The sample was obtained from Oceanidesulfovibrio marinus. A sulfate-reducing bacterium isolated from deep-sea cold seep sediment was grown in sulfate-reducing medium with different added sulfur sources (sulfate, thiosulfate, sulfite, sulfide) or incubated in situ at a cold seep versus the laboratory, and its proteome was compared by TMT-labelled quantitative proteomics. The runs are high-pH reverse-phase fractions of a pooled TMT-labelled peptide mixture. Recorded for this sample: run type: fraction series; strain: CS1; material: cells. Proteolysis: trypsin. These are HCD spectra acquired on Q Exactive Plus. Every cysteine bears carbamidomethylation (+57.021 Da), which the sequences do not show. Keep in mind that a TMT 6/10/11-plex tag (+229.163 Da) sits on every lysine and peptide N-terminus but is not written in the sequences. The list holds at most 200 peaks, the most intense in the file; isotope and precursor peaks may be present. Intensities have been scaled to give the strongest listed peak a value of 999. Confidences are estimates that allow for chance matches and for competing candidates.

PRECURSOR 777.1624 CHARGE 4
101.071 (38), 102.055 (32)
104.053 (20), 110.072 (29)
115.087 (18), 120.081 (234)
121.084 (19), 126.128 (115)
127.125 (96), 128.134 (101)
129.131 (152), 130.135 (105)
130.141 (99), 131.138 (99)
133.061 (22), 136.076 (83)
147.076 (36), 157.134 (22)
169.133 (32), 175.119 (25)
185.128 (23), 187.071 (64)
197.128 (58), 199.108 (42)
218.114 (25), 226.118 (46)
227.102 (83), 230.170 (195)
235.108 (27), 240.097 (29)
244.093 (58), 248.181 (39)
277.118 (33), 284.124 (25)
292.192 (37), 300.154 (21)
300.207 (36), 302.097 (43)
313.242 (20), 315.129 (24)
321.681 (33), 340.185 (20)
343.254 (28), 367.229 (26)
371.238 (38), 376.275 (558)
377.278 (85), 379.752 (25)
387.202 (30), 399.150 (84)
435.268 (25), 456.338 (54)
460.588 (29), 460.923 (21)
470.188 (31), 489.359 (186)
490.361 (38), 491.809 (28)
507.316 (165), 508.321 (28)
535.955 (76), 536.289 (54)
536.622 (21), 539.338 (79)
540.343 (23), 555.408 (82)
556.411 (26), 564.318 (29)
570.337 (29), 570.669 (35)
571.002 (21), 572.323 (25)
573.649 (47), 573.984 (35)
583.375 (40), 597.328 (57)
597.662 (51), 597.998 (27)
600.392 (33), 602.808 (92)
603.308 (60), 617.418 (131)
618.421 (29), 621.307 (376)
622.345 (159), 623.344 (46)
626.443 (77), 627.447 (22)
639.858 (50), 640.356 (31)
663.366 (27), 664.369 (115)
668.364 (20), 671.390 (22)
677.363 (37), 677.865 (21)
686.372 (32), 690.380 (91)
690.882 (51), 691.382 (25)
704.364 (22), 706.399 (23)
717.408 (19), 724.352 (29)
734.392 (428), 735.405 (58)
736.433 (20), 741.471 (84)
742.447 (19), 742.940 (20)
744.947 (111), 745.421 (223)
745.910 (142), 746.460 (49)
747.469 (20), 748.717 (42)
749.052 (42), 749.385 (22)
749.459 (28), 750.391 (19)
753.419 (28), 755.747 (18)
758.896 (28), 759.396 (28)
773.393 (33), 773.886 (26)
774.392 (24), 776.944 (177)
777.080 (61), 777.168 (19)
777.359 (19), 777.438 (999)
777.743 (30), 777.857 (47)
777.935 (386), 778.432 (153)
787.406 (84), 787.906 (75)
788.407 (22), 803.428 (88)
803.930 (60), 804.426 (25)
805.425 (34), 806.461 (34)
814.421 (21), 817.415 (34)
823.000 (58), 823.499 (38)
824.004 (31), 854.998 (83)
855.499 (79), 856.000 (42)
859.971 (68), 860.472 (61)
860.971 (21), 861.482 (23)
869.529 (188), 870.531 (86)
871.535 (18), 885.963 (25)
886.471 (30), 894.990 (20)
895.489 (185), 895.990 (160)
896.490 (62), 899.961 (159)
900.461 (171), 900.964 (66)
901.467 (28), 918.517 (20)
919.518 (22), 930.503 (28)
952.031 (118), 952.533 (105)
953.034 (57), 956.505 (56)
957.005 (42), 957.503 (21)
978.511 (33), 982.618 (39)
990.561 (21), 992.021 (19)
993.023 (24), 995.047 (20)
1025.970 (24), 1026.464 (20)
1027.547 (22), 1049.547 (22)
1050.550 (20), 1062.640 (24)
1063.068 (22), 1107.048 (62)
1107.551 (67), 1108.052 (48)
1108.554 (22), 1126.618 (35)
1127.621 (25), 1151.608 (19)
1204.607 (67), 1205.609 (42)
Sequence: NEVVETTLHTYGPQIADDFEQIK
P(correct): 99%
Other contenders: none found
Mods: only the fixed ones
Elemental formula: C133[13C]8H219N31[15N]2O45
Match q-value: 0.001
Observed mass: 3104.620 Da
Ion assignments:
376.275  y1 +K
489.359  y2 +I
617.418  y3 +Q
746.460  y4 +E
572.323  b3 +NEV
671.390  b4 +V
677.363  b10++
758.896  b11++ +Y
787.406  b12++ +G
899.961  b14++ +PQ
956.505  b15++ +I
992.021  b16++ +A
1107.048  b18++ +DD
600.392  y3-NH3
668.364  b10-H2O++
300.154  int(IAD)
302.097  int(ADD)
101.071  imm. Q
102.055  imm. E
110.072  imm. H
120.081  imm. F
136.076  imm. Y
230.170  cleaved tag
126.128  tag reporter
127.125  tag reporter
128.134  tag reporter
129.131  tag reporter
130.135  tag reporter
130.141  tag reporter
131.138  tag reporter
121.084  imm. F iso1
377.278  y1 iso1
490.361  y2 iso1
618.421  y3 iso1
677.865  b10++ iso1
747.469  y4 iso1
759.396  b11++ iso1
787.906  b12++ iso1
788.407  b12++ iso2
900.461  b14++ iso1
900.964  b14++ iso2
901.467  b14++ iso3
957.005  b15++ iso1
957.503  b15++ iso2
1107.551  b18++ iso1
1108.052  b18++ iso2
1108.554  b18++ iso3